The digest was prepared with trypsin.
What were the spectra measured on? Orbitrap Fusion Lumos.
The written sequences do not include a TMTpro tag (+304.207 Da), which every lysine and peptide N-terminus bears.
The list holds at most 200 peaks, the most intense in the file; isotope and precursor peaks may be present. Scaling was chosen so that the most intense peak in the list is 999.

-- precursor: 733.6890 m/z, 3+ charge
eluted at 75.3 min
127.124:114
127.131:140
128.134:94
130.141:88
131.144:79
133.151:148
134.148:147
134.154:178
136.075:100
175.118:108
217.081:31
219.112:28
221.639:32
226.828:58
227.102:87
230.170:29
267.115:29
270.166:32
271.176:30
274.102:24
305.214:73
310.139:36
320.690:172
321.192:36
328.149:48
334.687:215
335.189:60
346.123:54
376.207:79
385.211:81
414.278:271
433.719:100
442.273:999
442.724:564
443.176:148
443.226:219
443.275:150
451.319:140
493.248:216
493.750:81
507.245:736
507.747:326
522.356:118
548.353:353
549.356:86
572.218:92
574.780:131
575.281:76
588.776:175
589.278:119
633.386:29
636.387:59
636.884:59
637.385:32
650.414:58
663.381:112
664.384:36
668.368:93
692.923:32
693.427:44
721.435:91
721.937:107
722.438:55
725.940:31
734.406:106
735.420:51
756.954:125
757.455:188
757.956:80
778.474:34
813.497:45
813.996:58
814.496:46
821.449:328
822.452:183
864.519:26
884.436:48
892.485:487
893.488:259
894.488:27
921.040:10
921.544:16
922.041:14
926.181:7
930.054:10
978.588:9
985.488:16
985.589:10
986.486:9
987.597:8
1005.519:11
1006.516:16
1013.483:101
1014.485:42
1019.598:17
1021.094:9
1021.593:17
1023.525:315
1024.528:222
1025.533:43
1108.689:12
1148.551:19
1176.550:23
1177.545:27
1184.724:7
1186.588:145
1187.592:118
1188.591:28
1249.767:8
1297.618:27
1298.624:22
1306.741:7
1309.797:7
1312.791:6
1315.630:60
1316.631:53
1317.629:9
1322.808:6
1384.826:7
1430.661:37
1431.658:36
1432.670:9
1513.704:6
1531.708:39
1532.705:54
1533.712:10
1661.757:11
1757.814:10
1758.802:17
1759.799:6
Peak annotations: 175.118 [y1 +R], 548.353 [y4 +LFL], 663.381 [y5 +D], 821.449 [y7 +SA], 892.485 [y8 +A], 1023.525 [y9 +M], 1186.588 [y10 +Y], 1315.630 [y11 +E], 1430.661 [y12 +D], 1531.708 [y13 +T], 1757.814 [y15 +PE], 442.273 [b1 +H], 221.639 [b1++], 270.166 [b2++ +P], 668.368 [b3 +E], 334.687 [b3++], 385.211 [b4++ +T], 884.436 [b5 +D], 442.724 [b5++], 1013.483 [b6 +E], 507.245 [b6++], 1176.550 [b7 +Y], 588.776 [b7++], 271.176 [y2-NH3], 1005.519 [y9-H2O], 1297.618 [y11-H2O], 1513.704 [y13-H2O], 376.207 [b4-H2O++], 433.719 [b5-H2O++], 414.278 [a1], 985.488 [a6], 1148.551 [a7], 217.081 [TD internal], 227.102 [PE internal], 274.102 [SAD internal], 310.139 [PET-H2O internal], 328.149 [PET internal], 346.123 [ETD internal], 443.176 [PETD internal], 572.218 [PETDE internal], 136.075 [imm Y], 305.214 [tag ion], 127.124 [reporter ion], 127.131 [reporter ion], 128.134 [reporter ion], 130.141 [reporter ion], 131.144 [reporter ion], 133.151 [reporter ion], 134.148 [reporter ion], 134.154 [reporter ion], 335.189 [b3++ M+1], 443.226 [b5++ M+1], 507.747 [b6++ M+1], 549.356 [y4 M+1], 589.278 [b7++ M+1], 664.384 [y5 M+1], 822.452 [y7 M+1], 893.488 [y8 M+1], 894.488 [y8 M+2], 986.486 [a6 M+1], 1014.485 [b6 M+1], 1024.528 [y9 M+1], 1025.533 [y9 M+2], 1177.545 [b7 M+1], 1187.592 [y10 M+1], 1188.591 [y10 M+2], 1298.624 [y11-H2O M+1], 1316.631 [y11 M+1], 1317.629 [y11 M+2], 1431.658 [y12 M+1], 1432.670 [y12 M+2], 1532.705 [y13 M+1], 1533.712 [y13 M+2]
Proposed sequence: HPETDEYMASADLFLR (probable, 90%)
Elemental formula: C91[13C]7H148N22[15N]2O31S; Precursor mass error: -8.5 ppm; Explained intensity: 77%; Bonds covered: 12 of 15; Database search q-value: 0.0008; Taxon: Bdellovibrio bacteriovorus; Measured neutral mass: 2198.045 Da